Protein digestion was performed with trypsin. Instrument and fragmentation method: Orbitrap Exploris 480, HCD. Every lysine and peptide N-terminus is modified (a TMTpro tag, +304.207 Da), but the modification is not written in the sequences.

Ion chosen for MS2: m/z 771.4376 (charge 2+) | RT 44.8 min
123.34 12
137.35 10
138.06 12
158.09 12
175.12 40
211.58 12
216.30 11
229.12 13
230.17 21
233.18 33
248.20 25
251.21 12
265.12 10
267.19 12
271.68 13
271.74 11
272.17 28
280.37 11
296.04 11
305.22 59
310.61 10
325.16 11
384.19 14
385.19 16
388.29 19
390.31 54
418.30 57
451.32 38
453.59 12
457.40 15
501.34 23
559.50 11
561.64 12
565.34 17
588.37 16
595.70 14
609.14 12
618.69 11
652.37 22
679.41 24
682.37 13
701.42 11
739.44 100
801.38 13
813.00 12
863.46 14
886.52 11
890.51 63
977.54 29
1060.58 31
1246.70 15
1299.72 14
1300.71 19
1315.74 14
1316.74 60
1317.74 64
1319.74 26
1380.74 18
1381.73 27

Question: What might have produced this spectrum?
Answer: IM(ox)SPNNNK - 95%

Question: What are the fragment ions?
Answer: precursor-CH4SO 2+ 739.44; y5 890.51; intact tag 305.22; b1 418.30; a1 390.31; y1 451.32; y7-CH4SO 1060.58; y6 977.54; y3 679.41; b2-CH4SO 501.34; b3 652.37; b2 565.34; b3-CH4SO 588.37; b5 863.46